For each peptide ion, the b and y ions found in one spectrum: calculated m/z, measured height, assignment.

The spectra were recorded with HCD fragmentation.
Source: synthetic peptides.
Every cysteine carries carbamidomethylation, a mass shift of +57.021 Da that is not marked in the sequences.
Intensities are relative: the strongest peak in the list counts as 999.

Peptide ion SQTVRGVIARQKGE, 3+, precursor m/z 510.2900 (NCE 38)
(148.060,110) (y_1+)|(205.082,90) (y_2+)|(216.098,170) (b_2+)|(315.172,10) (b_6++)|(317.146,20) (b_3+)|(333.177,40) (y_3+)|(344.690,10) (y_6++)|(401.233,30) (y_7++)|(479.277,20) (y_9++)|(534.817,40) (b_10++)
(557.328,40) (y_10++)|(598.847,50) (b_11++)|(606.862,120) (y_11++)|(617.337,40) (y_5+)|(629.337,40) (b_6+)|(657.386,999) (y_12++)|(662.894,180) (b_12++)|(688.374,150) (y_6+)|(691.405,60) (b_13++)|(721.415,120) (y_13++)
(728.405,70) (b_7+)|(801.458,100) (y_7+)|(841.489,10) (b_8+)|(957.548,50) (y_9+)

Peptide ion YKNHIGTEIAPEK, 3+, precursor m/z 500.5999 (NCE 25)
(136.074,459) (imm. Y)|(147.113,432) (y_1+)|(272.137,108) (b_4++)|(279.168,54) (y_5++)|(292.166,81) (b_2+)|(328.679,648) (b_5++)|(357.190,243) (b_6++)|(373.208,675) (y_3+)|(394.213,108) (y_7++)|(407.714,189) (b_7++)
(444.245,459) (y_4+)|(472.235,405) (b_8++)|(479.266,135) (y_9++)|(528.777,297) (b_9++)|(543.267,702) (b_4+)|(547.796,81) (y_10++)|(557.329,459) (y_5+)|(564.296,432) (b_10++)|(604.817,837) (y_11++)|(612.822,81) (b_11++)
(656.352,81) (b_5+)|(668.865,486) (y_12++)|(686.372,243) (y_6+)|(787.420,243) (y_7+)|(844.441,999) (y_8+)|(943.463,108) (b_8+)|(957.525,81) (y_9+)|(1056.547,27) (b_9+)|(1127.584,81) (b_10+)

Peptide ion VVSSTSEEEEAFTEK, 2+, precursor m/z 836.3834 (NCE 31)
(147.113,110) (y_1+)|(199.144,919) (b_2+)|(276.155,100) (y_2+)|(286.176,240) (b_3+)|(373.208,20) (b_4+)|(377.203,390) (y_3+)|(524.271,370) (y_4+)|(595.309,370) (y_5+)|(650.283,20) (y_11++)|(724.351,260) (y_6+)
(819.373,20) (b_8+)|(853.394,330) (y_7+)|(982.436,420) (y_8+)|(1111.479,360) (y_9+)|(1148.495,10) (b_11+)|(1198.511,739) (y_10+)|(1299.559,340) (y_11+)|(1386.591,270) (y_12+)|(1473.623,999) (y_13+)|(1572.691,40) (y_14+)

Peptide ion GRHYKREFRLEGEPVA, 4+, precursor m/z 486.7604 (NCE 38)
(214.130,30) (b_2+)|(351.189,20) (b_3+)|(399.728,30) (b_6++)|(410.892,40) (b_9+++)|(464.249,20) (b_7++)|(491.600,90) (b_11+++)|(510.608,220) (b_12+++)|(514.252,10) (b_4+)|(553.622,999) (b_13+++)|(585.973,699) (b_14+++)
(615.834,10) (b_9++)|(618.996,20) (b_15+++)|(642.347,20) (b_5+)|(765.408,30) (b_12++)|(829.929,20) (b_13++)